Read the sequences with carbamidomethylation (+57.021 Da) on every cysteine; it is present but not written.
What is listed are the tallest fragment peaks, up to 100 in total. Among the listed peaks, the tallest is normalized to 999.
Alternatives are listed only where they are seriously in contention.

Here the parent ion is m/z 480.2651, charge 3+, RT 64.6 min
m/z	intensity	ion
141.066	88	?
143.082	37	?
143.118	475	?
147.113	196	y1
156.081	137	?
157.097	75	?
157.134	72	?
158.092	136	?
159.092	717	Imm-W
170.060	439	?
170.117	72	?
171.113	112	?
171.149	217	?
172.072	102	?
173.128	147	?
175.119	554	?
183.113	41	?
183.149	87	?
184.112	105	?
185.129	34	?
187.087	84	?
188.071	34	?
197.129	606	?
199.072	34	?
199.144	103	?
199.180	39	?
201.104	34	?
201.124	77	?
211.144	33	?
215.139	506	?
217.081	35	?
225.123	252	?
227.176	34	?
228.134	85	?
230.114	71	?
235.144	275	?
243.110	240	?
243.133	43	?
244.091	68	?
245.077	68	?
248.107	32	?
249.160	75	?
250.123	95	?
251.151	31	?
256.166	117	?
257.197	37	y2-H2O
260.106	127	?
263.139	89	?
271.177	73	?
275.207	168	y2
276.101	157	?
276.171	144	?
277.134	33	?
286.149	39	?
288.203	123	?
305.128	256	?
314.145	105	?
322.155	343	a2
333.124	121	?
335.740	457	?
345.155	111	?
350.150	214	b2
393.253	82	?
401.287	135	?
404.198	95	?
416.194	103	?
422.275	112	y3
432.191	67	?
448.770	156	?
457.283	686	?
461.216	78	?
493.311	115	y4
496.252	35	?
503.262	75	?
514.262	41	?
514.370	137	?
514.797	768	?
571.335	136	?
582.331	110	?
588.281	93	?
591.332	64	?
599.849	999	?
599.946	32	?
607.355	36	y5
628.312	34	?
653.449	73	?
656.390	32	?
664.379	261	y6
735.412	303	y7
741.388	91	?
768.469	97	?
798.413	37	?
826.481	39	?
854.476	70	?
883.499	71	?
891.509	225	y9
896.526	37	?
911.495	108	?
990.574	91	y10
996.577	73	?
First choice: WYVVGVAGNAFKK, probability 0.99
Modifications: none | Elemental formula: C70H103N17O16 | Bonds covered: 10 of 12 | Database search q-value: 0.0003 | Taxon: Equus caballus | Precursor neutral mass: 1437.773 Da | Stretches of unproven order: W1-Y2, G5-V6

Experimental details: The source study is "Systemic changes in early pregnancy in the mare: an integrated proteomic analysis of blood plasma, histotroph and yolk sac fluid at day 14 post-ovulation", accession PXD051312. The sample originates from Equus caballus. The digestion used trypsin. Precursor fragmentation: HCD.